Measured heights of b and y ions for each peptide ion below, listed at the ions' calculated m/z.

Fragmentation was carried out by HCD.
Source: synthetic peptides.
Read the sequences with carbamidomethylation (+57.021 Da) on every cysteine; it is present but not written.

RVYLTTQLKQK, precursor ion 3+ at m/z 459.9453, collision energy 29
peak(147.113, 41) <y(1)+>
peak(256.177, 7) <b(2)+>
peak(258.679, 6) <y(4)++>
peak(275.171, 15) <y(2)+>
peak(317.190, 6) <b(5)++>
peak(322.708, 10) <y(5)++>
peak(373.232, 15) <y(6)++>
peak(403.266, 24) <y(3)+>
peak(419.240, 72) <b(3)+>
peak(423.756, 9) <y(7)++>
peak(516.350, 44) <y(4)+>
peak(532.324, 100) <b(4)+>
peak(616.362, 43) <b(10)++>
peak(633.372, 47) <b(5)+>
peak(644.409, 31) <y(5)+>
peak(734.420, 28) <b(6)+>
peak(745.457, 41) <y(6)+>
peak(846.504, 18) <y(7)+>
peak(862.478, 16) <b(7)+>
peak(975.562, 10) <b(8)+>

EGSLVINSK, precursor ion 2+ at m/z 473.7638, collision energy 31
peak(147.113, 8) <y(1)+>
peak(187.071, 6) <b(2)+>
peak(234.145, 30) <y(2)+>
peak(274.103, 7) <b(3)+>
peak(337.216, 1) <y(6)++>
peak(348.188, 50) <y(3)+>
peak(387.187, 2) <b(4)+>
peak(461.272, 100) <y(4)+>
peak(560.340, 76) <y(5)+>
peak(673.424, 14) <y(6)+>
peak(760.456, 8) <y(7)+>
peak(817.478, 7) <y(8)+>

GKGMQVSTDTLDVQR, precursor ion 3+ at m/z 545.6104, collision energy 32
peak(175.119, 9) <y(1)+>
peak(186.124, 7) <b(2)+>
peak(251.626, 2) <b(5)++>
peak(303.178, 11) <y(2)+>
peak(315.682, 3) <y(5)++>
peak(344.676, 2) <b(7)++>
peak(374.186, 3) <b(4)+>
peak(402.246, 34) <y(3)+>
peak(502.244, 11) <b(5)+>
peak(503.237, 8) <b(10)++>
peak(517.273, 100) <y(4)+>
peak(601.313, 20) <b(6)+>
peak(630.357, 36) <y(5)+>
peak(688.345, 7) <b(7)+>
peak(731.405, 26) <y(6)+>
peak(789.392, 3) <b(8)+>
peak(846.432, 20) <y(7)+>
peak(904.419, 11) <b(9)+>
peak(947.479, 13) <y(8)+>
peak(1005.467, 11) <b(10)+>
peak(1034.511, 7) <y(9)+>

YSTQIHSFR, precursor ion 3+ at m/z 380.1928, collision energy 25
peak(175.119, 8) <y(1)+>
peak(251.103, 10) <b(2)+>
peak(273.643, 15) <y(4)++>
peak(322.187, 7) <y(2)+>
peak(330.185, 11) <y(5)++>
peak(394.214, 13) <y(6)++>
peak(409.219, 39) <y(3)+>
peak(444.738, 52) <y(7)++>
peak(488.254, 100) <y(8)++>
peak(546.278, 59) <y(4)+>
peak(659.362, 32) <y(5)+>
peak(787.421, 12) <y(6)+>

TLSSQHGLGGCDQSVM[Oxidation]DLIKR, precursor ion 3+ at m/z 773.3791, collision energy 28
peak(175.119, 53) <y(1)+>
peak(215.139, 71) <b(2)+>
peak(302.171, 18) <b(3)+>
peak(303.214, 29) <y(2)+>
peak(396.226, 18) <y(6)++>
peak(416.298, 24) <y(3)+>
peak(445.760, 18) <y(7)++>
peak(489.276, 18) <y(8)++>
peak(529.382, 35) <y(4)+>
peak(553.305, 24) <y(9)++>
peak(607.267, 12) <b(12)++>
peak(610.819, 12) <y(10)++>
peak(644.409, 41) <y(5)+>
peak(654.321, 24) <b(6)+>
peak(671.296, 12) <b(13)++>
peak(714.812, 18) <b(14)++>
peak(719.345, 6) <y(12)++>
peak(747.856, 29) <y(13)++>
peak(791.444, 65) <y(6)+>
peak(804.398, 18) <y(14)++>
peak(824.426, 35) <b(8)+>
peak(832.908, 53) <y(15)++>
peak(881.448, 12) <b(9)+>
peak(890.513, 35) <y(7)+>
peak(901.438, 65) <y(16)++>
peak(965.467, 6) <y(17)++>
peak(977.545, 53) <y(8)+>
peak(1008.983, 18) <y(18)++>
peak(1052.499, 100) <y(19)++>
peak(1098.500, 12) <b(11)+>
peak(1105.603, 12) <y(9)+>
peak(1213.527, 29) <b(12)+>
peak(1220.630, 6) <y(10)+>
peak(1341.585, 12) <b(13)+>

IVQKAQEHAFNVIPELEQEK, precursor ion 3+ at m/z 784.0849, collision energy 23
peak(213.160, 7) <b(2)+>
peak(341.218, 5) <b(3)+>
peak(436.722, 10) <y(7)++>
peak(467.759, 7) <b(8)++>
peak(503.277, 13) <b(9)++>
peak(576.812, 11) <b(10)++>
peak(633.833, 23) <b(11)++>
peak(646.341, 3) <y(5)+>
peak(683.367, 68) <b(12)++>
peak(739.909, 87) <b(13)++>
peak(775.383, 10) <y(6)+>
peak(777.402, 4) <y(13)++>
peak(852.957, 3) <b(15)++>
peak(872.436, 100) <y(7)+>
peak(905.952, 1) <y(15)++>
peak(909.499, 2) <b(16)++>
peak(934.510, 2) <b(8)+>
peak(941.471, 8) <y(16)++>
peak(985.520, 23) <y(8)+>
peak(1005.518, 11) <y(17)++>
peak(1038.050, 1) <b(18)++>
peak(1069.547, 9) <y(18)++>
peak(1084.589, 4) <y(9)+>
peak(1198.631, 8) <y(10)+>
peak(1345.700, 5) <y(11)+>
peak(1478.811, 2) <b(13)+>

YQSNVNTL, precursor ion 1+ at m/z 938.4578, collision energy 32
peak(233.150, 7) <y(2)+>
peak(292.129, 100) <b(2)+>
peak(347.193, 8) <y(3)+>
peak(379.161, 21) <b(3)+>
peak(493.204, 28) <b(4)+>
peak(592.273, 54) <b(5)+>
peak(706.315, 7) <b(6)+>